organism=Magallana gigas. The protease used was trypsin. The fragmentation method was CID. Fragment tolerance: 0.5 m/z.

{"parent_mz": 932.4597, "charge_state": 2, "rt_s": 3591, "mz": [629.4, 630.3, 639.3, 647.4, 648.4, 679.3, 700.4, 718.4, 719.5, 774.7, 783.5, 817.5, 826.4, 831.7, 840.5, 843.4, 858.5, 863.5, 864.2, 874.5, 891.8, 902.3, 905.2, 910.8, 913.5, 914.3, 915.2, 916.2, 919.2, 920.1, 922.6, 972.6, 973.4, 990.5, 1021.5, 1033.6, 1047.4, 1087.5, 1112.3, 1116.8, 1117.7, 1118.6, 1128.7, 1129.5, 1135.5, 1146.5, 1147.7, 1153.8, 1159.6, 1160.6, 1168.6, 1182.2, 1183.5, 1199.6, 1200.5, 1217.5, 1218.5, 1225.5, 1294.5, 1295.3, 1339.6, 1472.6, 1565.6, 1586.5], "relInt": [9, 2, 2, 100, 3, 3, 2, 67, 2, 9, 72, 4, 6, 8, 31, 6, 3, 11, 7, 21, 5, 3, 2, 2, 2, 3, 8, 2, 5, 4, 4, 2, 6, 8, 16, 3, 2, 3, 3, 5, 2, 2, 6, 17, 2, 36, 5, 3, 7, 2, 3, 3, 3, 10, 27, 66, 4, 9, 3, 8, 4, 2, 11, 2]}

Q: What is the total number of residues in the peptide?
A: The peptide is 18 residues long.

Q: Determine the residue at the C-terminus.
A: Lysine (K)

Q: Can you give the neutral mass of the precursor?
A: 1862.905 Da, from (m/z − 1.00728) × 2.

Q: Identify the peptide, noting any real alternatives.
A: AINPENGFFGVAPGTNMK [99%]

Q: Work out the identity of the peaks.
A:
| m/z | ion |
|---|---|
| 647.4 | y6 |
| 718.4 | y7 +A |
| 817.5 | y8 +V |
| 874.5 | y9 +G |
| 1021.5 | y10 +F |
| 1168.6 | y11 +F |
| 1225.5 | y12 +G |
| 1339.6 | y13 +N |
| 1565.6 | y15 +PE |
| 783.5 | y15++ |
| 840.5 | y16++ +N |
| 639.3 | b6 |
| 843.4 | b8 +GF |
| 990.5 | b9 +F |
| 1047.4 | b10 +G |
| 1146.5 | b11 +V |
| 1217.5 | b12 +A |
| 1472.6 | b15 +PGT |
| 629.4 | y6-H2O |
| 700.4 | y7-H2O |
| 679.3 | b7-NH3 |
| 826.4 | b8-NH3 |
| 973.4 | b9-NH3 |
| 1129.5 | b11-NH3 |
| 1199.6 | b12-H2O |
| 1200.5 | b12-NH3 |
| 774.7 | y15-H2O++ or y15-NH3++ |
| 648.4 | y6 M+1 |
| 719.5 | y7 M+1 |
| 1218.5 | b12 M+1 |

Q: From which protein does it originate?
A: phosphoenolpyruvate carboxykinase (GTP) (A0A8W8KGE8), residues 336 to 353 (shared; other genes: 2).

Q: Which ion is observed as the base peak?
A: m/z 647.4: y6, the last 6 residues (PGTNMK), charge 1+.

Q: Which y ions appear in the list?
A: y6, y7, y8, y9, y10, y11, y12, y13, y15 and y16.